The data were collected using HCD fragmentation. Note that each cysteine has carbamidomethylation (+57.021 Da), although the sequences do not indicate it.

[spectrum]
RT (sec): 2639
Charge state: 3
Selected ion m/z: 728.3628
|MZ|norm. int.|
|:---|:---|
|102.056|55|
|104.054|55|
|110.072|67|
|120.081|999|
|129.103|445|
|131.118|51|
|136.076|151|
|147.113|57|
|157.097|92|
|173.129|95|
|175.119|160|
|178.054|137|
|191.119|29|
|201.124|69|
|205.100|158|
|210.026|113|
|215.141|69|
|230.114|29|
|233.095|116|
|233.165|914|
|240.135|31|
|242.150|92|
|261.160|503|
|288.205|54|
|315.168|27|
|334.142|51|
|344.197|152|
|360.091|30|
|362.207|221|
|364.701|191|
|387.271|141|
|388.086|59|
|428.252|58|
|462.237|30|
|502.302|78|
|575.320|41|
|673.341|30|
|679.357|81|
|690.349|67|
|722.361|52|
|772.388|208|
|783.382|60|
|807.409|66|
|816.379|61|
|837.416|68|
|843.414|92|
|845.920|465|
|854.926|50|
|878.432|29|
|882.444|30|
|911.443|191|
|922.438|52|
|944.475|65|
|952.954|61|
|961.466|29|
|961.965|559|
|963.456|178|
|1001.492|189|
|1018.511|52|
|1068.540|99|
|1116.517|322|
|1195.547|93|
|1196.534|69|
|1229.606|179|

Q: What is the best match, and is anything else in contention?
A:
* FLTMFGEKLN(+0.98)GTDPEDVIR: 99%

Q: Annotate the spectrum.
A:
m/z 175.12: y1
m/z 288.21: y2
m/z 387.27: y3
m/z 502.30: y4
m/z 364.70: y6^2
m/z 843.41: y7
m/z 944.48: y8
m/z 1001.49: y9
m/z 1116.52: y10
m/z 1229.61: y11
m/z 679.36: y12^2
m/z 772.39: y14^2
m/z 845.92: y15^2
m/z 911.44: y16^2
m/z 961.97: y17^2
m/z 1018.51: y18^2
m/z 261.16: b2
m/z 362.21: b3
m/z 837.42: y15-17^2
m/z 952.95: y17-18^2
m/z 344.20: b3-18
m/z 233.17: a2
m/z 722.36: precursor-18^3
m/z 205.10: int TM-28
m/z 215.14: int LT
m/z 233.10: int TM
m/z 315.17: int GEK
m/z 334.14: int FGE
m/z 428.25: int GEKL
m/z 462.24: int FGEK
m/z 102.06: E immonium
m/z 104.05: M immonium
m/z 120.08: F immonium

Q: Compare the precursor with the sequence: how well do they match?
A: Calculated m/z 728.3612 implies an error of +2.3 ppm.

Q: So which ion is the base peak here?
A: That's F immonium at m/z 120.081, in other words the immonium ion of phenylalanine.

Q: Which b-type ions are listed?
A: b2 and b3.

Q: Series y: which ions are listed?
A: y1, y2, y3, y4, y6, y7, y8, y9, y10, y11, y12, y14, y15, y16, y17 and y18.